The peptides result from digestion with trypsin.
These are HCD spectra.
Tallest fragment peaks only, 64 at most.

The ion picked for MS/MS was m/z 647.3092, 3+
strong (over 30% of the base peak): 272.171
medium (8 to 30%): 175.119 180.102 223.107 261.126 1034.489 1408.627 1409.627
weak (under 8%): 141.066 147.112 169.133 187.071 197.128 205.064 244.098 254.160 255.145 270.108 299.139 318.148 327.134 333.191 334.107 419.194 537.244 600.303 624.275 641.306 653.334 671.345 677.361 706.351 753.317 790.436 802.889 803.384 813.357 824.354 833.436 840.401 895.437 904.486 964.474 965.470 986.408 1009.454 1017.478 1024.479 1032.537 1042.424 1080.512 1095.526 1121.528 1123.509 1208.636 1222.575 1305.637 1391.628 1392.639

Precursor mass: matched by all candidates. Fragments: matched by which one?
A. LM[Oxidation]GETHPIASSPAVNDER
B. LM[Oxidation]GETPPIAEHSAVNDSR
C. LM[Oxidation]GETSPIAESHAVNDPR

Best fit: C
Match counts for b and y ions: 6 for A, 4 for B and 11 for C.

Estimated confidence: 0.99
Ions assigned:
| m/z | ion |
|---|---|
| 175.12 | y1 |
| 187.07 | int. GE |
| 197.13 | b2-CH4SO |
| 205.06 | int. M[Oxidation]G |
| 254.16 | y2-H2O |
| 255.15 | y2-NH3 |
| 261.13 | b2 |
| 272.17 | y2 |
| 318.15 | b3 |
| 334.11 | int. M[Oxidation]GE |
| 600.30 | y5 |
| 641.31 | p-H2O³⁺ |
| 653.33 | y12²⁺ |
| 671.35 | y6 |
| 802.89 | y15-H2O²⁺ |
| 803.38 | y15-NH3²⁺ |
| 840.40 | y16²⁺ |
| 895.44 | y8 |
| 1024.48 | y9 |
| 1095.53 | y10 |